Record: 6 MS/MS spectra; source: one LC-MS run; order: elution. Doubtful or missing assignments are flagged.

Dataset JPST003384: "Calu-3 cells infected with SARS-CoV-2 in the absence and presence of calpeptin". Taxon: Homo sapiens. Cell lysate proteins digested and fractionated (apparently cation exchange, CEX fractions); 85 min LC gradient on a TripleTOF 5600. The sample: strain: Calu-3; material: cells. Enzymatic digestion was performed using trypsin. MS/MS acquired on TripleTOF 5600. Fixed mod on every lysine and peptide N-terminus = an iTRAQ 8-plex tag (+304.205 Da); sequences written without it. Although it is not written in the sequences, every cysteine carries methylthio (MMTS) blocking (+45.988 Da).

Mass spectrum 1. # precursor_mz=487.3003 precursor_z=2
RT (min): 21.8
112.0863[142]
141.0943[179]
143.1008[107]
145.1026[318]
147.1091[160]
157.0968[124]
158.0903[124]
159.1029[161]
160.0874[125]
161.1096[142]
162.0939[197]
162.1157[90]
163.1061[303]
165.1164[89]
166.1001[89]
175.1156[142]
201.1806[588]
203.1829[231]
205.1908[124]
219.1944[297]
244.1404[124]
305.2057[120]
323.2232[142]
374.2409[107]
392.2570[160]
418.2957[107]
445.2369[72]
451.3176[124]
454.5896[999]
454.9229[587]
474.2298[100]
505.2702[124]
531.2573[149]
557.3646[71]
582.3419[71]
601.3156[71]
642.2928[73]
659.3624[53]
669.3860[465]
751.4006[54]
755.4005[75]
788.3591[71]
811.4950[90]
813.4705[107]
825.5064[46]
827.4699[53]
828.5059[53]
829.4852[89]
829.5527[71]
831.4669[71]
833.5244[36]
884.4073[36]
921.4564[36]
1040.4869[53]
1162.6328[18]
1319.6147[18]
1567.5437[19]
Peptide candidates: no peptide assigned
Neutral mass: 972.586 Da

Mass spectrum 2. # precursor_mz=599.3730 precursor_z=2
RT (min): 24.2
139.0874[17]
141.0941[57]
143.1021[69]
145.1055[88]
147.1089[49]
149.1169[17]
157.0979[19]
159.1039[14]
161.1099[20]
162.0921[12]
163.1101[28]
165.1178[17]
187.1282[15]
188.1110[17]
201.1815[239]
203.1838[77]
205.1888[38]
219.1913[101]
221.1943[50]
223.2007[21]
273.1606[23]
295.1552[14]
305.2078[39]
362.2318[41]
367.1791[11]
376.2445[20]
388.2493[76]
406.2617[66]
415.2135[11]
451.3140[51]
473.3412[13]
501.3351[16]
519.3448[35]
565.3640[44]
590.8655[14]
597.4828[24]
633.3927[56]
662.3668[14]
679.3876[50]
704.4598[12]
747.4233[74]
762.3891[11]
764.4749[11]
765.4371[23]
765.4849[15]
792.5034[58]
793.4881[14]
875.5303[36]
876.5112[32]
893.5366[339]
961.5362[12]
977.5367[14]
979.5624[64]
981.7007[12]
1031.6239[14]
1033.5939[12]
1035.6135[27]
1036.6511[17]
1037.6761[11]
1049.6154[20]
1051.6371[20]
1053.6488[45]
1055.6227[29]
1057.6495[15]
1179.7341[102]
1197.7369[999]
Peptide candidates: no peptide assigned
Neutral mass: 1196.731 Da

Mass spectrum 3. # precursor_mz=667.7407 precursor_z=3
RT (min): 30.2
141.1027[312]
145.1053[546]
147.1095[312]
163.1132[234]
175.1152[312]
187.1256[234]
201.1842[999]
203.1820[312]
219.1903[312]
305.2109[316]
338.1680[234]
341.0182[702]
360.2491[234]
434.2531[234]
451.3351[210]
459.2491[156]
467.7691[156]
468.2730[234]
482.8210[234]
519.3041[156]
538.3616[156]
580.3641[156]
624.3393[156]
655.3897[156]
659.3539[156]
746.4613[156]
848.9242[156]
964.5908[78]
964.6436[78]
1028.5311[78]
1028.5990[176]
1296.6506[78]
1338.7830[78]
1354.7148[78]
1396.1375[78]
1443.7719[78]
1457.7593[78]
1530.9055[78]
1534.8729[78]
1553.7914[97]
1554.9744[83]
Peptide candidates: unidentified
Neutral mass: 2000.200 Da

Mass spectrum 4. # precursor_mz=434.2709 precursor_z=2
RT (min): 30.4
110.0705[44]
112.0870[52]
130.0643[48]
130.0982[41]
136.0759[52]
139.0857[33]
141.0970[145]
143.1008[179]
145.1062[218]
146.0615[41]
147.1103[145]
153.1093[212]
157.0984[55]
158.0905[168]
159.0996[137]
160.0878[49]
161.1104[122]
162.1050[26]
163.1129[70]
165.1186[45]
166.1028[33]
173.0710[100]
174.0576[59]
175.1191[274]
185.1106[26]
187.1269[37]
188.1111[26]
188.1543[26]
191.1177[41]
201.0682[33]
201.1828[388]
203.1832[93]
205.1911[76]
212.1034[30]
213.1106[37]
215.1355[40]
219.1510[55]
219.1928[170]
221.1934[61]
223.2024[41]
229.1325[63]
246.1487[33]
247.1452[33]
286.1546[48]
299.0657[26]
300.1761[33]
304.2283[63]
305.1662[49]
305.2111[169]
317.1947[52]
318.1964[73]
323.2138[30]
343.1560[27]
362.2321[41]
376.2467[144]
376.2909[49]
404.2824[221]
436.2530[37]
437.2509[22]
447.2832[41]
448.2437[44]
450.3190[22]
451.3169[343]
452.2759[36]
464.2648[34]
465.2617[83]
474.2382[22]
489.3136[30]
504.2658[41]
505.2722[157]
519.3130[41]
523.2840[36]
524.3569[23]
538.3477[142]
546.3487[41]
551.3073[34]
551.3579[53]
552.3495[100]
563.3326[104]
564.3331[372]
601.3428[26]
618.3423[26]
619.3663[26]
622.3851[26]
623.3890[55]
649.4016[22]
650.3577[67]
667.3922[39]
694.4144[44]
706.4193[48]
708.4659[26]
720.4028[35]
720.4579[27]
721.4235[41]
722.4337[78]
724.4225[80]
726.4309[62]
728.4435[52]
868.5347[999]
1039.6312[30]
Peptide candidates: no reliable match
Neutral mass: 866.527 Da

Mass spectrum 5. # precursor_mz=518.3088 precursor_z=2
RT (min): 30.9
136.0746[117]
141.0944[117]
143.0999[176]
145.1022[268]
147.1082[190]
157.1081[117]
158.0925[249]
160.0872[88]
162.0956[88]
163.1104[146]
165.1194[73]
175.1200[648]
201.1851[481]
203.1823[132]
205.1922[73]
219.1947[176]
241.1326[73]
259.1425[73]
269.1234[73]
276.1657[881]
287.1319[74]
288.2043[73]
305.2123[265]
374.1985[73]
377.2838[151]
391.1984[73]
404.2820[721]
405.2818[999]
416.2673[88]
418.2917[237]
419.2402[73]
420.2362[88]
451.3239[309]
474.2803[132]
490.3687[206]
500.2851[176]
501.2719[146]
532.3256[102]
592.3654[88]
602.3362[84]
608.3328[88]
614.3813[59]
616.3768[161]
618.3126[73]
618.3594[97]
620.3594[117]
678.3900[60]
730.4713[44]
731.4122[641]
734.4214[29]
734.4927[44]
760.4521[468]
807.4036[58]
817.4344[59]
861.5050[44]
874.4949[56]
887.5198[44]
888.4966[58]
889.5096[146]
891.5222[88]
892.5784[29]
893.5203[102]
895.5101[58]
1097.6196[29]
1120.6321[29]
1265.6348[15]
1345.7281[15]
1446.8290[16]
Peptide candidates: unidentified
Neutral mass: 1034.603 Da

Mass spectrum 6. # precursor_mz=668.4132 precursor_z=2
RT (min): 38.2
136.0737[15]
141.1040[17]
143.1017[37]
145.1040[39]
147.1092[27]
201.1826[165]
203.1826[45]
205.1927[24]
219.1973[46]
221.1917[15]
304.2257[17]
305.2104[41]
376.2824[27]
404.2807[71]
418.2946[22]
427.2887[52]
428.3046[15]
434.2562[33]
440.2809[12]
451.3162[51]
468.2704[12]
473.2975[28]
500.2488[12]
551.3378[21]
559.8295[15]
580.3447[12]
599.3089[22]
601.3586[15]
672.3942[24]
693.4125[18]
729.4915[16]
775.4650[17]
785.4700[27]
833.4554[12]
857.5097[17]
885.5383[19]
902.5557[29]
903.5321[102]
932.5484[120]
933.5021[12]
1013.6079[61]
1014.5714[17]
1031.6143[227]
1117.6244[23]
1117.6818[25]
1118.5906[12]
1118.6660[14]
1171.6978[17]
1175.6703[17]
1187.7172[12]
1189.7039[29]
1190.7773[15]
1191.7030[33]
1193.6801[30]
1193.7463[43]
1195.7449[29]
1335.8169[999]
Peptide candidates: no confident match
Neutral mass: 1334.812 Da